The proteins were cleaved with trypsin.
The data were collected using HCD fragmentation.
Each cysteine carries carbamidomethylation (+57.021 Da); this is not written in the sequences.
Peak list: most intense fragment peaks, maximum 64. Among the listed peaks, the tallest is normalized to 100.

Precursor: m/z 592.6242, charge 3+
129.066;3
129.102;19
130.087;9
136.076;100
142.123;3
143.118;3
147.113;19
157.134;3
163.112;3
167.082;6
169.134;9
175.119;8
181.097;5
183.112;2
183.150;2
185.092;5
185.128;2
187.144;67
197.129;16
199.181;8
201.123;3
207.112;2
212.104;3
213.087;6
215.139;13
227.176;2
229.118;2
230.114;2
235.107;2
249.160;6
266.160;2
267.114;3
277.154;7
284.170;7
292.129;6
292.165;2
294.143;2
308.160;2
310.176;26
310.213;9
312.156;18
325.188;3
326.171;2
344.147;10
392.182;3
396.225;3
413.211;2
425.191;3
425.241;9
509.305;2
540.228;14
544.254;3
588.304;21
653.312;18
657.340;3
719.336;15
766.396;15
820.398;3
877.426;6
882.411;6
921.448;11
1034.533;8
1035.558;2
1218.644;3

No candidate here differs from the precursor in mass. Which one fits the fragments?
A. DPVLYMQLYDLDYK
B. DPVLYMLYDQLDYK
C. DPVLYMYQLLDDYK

Answer: C

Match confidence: 0.99
Labelled peaks: 129.10 y1-H2O+; 130.09 y1-NH3+; 136.08 imm(Y); 147.11 y1+; 169.13 internal PV-CO; 185.09 a2+; 197.13 internal PV; 199.18 internal LL-CO; 201.12 internal LD-CO; 213.09 b2+; 227.18 internal LL; 229.12 internal LD; 249.16 internal LY-CO; 277.15 internal LY; 292.13 internal YQ; 292.17 y2-H2O+; 294.14 b3-H2O+; 310.18 y2+; 310.21 internal PVL; 312.16 b3+; 344.15 internal LDD; 425.24 b4+; 540.23 y4+; 588.30 b5+; 653.31 y5+; 719.34 b6+; 766.40 y6+; 877.43 y7-NH3+; 882.41 b7+; 1218.64 b10-H2O+